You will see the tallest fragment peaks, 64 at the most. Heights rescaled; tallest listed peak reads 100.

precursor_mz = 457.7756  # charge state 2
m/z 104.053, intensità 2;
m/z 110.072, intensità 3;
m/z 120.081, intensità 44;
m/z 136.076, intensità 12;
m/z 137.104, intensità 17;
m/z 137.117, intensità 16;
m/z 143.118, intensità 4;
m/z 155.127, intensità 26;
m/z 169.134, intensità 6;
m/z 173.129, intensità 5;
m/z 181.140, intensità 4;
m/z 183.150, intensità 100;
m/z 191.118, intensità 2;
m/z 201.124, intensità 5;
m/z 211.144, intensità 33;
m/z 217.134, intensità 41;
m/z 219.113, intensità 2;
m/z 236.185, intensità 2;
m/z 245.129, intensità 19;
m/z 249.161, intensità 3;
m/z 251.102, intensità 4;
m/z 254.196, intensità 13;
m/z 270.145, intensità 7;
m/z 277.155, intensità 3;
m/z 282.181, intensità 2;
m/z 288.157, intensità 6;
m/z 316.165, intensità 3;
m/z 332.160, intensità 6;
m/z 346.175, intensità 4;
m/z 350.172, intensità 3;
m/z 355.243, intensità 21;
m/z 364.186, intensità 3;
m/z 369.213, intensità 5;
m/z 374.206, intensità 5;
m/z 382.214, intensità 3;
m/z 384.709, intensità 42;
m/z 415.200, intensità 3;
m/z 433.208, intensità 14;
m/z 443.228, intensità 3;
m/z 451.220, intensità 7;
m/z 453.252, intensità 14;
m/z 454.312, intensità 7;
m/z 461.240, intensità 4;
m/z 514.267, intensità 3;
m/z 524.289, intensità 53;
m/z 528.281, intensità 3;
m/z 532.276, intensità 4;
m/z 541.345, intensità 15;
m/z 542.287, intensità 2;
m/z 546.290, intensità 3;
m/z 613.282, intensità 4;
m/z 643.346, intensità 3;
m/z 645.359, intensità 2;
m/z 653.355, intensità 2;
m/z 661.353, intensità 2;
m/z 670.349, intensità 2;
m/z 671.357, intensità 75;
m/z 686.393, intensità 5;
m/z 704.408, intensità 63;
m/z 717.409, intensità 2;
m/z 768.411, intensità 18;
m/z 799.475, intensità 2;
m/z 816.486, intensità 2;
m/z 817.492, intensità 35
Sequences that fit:
#1 PLYSVTVK(+8) 0.99
Elemental formula: C37[13C]6H71N7[15N]2O12; Monoisotopic mass: 913.5364 Da; Precursor mass error: +0.3 ppm; Matched intensity: 51%; Bonds covered: 7 of 7; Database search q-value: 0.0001; Organism: Homo sapiens; Precursor neutral mass: 913.537 Da
Peak annotations: a(2) (183.150), y(6) (704.408), y(7) (817.492), b(2) (211.144), y(1) (155.127), y(3) (355.243), y(1)-H2O (137.117), y(5) (541.345), y(2) (254.196), immonium Y (136.076), int. SVT-H2O (270.145), y(4) (454.312), int. YSVT (451.220), int. SVT (288.157), int. YSV-H2O (332.160), int. VT-CO (173.129), int. VT (201.124), y(6)-H2O (686.393), b(3) (374.206), b(4) (461.240), int. YS (251.102), int. LYS-H2O (346.175), b(4)-H2O (443.228), b(6)-H2O (643.346), int. LY (277.155), int. LY-CO (249.161), int. YSV (350.172), int. LYS (364.186), y(7)-H2O (799.475), b(6) (661.353), y(2)-H2O (236.185)

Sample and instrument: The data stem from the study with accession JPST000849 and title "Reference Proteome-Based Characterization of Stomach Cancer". Species: Homo sapiens. Sample conditions: strain: SNU-1; material: cells; health: stomach cancer; fraction: fraction 7. Digestion of the proteins employed trypsin. The instrument was Q Exactive, and the fragmentation method was HCD.